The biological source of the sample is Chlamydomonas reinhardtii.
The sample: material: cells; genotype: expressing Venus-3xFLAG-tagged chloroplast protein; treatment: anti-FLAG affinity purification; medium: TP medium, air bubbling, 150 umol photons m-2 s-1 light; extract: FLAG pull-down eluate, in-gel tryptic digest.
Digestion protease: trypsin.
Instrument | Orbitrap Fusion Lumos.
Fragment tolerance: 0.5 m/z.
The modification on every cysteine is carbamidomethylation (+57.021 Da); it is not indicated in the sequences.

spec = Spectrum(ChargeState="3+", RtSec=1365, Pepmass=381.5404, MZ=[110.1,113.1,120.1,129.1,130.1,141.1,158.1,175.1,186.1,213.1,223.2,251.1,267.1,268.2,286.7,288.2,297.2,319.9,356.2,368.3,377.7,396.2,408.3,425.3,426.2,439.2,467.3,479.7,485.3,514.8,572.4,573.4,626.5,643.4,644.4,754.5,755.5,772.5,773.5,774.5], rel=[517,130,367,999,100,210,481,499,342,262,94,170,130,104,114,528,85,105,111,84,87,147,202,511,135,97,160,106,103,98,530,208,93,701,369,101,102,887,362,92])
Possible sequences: {"NAGKEAFHLR": "99%"}
Molecular formula: C50H79N17O14
Precursor error: +0.1 ppm
Explained intensity: 68%
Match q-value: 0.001
From protein: Uncharacterized protein (CHLRE_09g388200v5, A8IZK3)
Identified fragments:
mz,ion
110.1,imm H
120.1,imm F
158.1,a2
175.1,y1
186.1,b2
251.1,b5++
288.2,y2
408.3,y3-NH3
425.3,y3
426.2,y3 13C
479.7,y8++
514.8,y9++
572.4,y4
573.4,y4 13C
643.4,y5
644.4,y5 13C
755.5,y6-NH3
772.5,y6
773.5,y6 13C